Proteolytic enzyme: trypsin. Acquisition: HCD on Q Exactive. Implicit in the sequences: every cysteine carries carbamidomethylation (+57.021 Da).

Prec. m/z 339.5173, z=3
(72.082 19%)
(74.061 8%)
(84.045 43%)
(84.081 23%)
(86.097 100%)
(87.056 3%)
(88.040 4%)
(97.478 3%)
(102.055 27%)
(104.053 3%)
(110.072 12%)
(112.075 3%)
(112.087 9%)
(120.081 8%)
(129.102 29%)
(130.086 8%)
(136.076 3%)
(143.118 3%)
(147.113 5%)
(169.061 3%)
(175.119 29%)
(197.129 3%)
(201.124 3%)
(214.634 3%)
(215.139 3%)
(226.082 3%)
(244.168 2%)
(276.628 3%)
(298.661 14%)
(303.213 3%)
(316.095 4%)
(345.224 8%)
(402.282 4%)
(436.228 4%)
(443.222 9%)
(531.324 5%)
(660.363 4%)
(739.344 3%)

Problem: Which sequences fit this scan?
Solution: IENEEVRK
Confidence in the match: confident

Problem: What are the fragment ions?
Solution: imm(V) at 72.082 | y1++ at 74.061 | imm(E-H2O) at 84.045 | imm(K-NH3) at 84.081 | imm(L/I) at 86.097 | imm(N) at 87.056 | imm(E) at 102.055 | imm(R-NH3) at 112.087 | y1-H2O at 129.102 | y1-NH3 at 130.086 | y1 at 147.113 | a2 at 215.139 | y2 at 303.213 | y3 at 402.282 | y7-H2O++ at 443.222 | y4 at 531.324 | y5 at 660.363

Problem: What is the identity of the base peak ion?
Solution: Peak m/z 86.097 -> imm(L/I): the immonium ion of leucine or isoleucine.

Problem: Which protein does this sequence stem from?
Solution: SLIT-ROBO Rho GTPase-activating protein 3 (Srgap3, Q812A2), residues 371 to 378.

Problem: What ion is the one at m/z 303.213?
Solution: m/z 303.213 is assigned as y2, that is, the last 2 residues (RK), charge 1+.